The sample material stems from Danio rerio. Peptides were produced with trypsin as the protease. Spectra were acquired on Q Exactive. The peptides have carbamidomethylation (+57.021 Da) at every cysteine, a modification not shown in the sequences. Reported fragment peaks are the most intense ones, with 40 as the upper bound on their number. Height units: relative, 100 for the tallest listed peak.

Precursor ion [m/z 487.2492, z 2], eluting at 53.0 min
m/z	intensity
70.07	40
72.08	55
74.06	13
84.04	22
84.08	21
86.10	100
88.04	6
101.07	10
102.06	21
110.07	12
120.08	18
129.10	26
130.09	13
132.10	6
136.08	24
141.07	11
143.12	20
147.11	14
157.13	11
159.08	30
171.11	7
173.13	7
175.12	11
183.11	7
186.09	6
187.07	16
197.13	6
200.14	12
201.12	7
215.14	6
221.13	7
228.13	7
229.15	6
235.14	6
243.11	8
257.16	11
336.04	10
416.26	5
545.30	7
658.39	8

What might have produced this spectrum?
DAELEIQR - 0.99

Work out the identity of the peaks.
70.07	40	unassigned
72.08	55	unassigned
74.06	13	unassigned
84.04	22	imm. E-H2O
84.08	21	unassigned
86.10	100	imm. L/I
88.04	6	a1
101.07	10	imm. Q
102.06	21	imm. E
110.07	12	unassigned
120.08	18	unassigned
129.10	26	unassigned
130.09	13	unassigned
132.10	6	unassigned
136.08	24	unassigned
141.07	11	unassigned
143.12	20	unassigned
147.11	14	unassigned
157.13	11	unassigned
159.08	30	a2
171.11	7	unassigned
173.13	7	unassigned
175.12	11	y1
183.11	7	unassigned
186.09	6	unassigned
187.07	16	b2
197.13	6	unassigned
200.14	12	unassigned
201.12	7	unassigned
215.14	6	unassigned
221.13	7	unassigned
228.13	7	unassigned
229.15	6	unassigned
235.14	6	unassigned
243.11	8	unassigned
257.16	11	unassigned
336.04	10	unassigned
416.26	5	y3
545.30	7	y4
658.39	8	y5